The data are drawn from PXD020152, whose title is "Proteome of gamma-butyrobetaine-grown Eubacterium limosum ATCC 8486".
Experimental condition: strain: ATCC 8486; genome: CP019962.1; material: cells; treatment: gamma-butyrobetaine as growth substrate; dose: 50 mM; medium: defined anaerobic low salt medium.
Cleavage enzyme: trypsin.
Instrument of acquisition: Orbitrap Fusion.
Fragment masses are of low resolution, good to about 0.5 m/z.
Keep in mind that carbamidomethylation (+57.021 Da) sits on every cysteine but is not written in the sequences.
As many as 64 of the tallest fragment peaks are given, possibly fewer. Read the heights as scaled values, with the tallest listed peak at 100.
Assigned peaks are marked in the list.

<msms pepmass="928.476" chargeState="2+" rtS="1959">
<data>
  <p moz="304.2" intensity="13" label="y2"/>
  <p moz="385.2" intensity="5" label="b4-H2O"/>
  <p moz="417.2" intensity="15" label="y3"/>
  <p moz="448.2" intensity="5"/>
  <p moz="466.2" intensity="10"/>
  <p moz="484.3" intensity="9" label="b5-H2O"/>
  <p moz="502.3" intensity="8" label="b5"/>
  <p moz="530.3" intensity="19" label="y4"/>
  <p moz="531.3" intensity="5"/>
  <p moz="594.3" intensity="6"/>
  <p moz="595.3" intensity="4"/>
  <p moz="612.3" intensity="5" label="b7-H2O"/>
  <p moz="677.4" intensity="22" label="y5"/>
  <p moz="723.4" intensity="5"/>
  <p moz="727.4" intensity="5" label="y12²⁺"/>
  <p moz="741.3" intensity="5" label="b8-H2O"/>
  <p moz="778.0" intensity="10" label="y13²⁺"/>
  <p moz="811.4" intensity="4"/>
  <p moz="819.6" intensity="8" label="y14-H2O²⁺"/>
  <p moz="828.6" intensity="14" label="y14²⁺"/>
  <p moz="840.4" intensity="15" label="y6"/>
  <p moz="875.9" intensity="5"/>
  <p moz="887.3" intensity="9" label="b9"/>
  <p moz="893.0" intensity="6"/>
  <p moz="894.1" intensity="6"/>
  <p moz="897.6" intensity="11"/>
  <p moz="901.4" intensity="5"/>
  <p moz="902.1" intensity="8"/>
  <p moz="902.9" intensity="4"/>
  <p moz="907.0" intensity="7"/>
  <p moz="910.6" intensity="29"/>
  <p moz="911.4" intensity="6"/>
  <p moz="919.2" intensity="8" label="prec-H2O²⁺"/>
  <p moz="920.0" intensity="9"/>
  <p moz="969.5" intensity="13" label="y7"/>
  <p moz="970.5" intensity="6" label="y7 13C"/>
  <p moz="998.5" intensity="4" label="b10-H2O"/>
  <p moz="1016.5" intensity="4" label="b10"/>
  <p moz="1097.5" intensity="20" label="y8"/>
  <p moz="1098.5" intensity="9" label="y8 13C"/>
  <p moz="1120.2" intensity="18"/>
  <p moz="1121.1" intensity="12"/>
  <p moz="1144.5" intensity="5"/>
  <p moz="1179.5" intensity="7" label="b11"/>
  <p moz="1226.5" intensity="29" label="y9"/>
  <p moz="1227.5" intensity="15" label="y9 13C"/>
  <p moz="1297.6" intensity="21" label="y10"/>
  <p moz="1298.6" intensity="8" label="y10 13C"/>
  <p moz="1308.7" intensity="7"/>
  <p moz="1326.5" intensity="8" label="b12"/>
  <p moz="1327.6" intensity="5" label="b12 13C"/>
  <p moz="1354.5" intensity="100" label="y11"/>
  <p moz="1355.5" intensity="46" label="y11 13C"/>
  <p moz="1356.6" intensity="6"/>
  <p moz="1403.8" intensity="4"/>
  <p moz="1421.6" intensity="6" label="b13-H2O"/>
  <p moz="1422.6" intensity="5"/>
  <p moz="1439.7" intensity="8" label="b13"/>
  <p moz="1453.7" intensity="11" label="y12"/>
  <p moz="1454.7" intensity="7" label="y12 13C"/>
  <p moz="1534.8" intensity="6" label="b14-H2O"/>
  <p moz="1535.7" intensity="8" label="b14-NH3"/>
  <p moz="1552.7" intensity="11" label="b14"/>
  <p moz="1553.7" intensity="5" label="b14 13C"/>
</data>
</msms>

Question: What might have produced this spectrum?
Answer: VTTTVGAEQEYFLIER - 99%

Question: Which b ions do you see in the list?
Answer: b5, b9, b10, b11, b12, b13 and b14.

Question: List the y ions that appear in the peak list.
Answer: y2, y3, y4, y5, y6, y7, y8, y9, y10, y11, y12, y13 and y14.

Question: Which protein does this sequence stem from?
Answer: Glutamine synthetase III (B2M23_05635, A0AAC9W2J9), residues 196 to 211; the same sequence is also encoded elsewhere (other genes: 1).